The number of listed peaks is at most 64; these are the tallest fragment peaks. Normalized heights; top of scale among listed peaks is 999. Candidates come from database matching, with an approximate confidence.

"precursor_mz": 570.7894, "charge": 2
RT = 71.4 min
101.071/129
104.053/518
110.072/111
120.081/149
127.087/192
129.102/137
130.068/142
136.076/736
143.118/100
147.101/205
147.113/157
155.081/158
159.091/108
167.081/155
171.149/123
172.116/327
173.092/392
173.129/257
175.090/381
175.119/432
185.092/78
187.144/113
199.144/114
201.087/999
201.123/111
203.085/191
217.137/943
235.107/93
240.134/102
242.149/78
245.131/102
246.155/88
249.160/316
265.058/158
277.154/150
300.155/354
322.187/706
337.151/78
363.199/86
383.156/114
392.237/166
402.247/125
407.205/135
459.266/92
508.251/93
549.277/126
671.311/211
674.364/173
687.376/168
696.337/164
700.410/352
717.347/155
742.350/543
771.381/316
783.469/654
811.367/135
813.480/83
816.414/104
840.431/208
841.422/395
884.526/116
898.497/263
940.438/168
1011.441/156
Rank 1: AEVVAYADFR
Conf.: 0.99
Precursor error: +2.7 ppm
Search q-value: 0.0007
Protein's organism: Chlamydomonas reinhardtii
Neutral mass: 1139.564 Da
Order taken from the database: A1-E2, A7-D8
What each peak is:
175.119  y(1)
322.187  y(2)
508.251  y(4)
671.311  y(5)
742.350  y(6)
841.422  y(7)
201.087  b(2)
300.155  b(3)
173.092  a(2)
120.081  immonium F
136.076  immonium Y

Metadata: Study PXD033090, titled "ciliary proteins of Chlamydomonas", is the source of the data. Sample source (organism): Chlamydomonas reinhardtii. Conditions of this sample: strain: 21gr (CC-1690, mt+); genotype: wild type; material: cilia. enzyme=trypsin. Fragmentation: HCD; instrument: Q Exactive HF.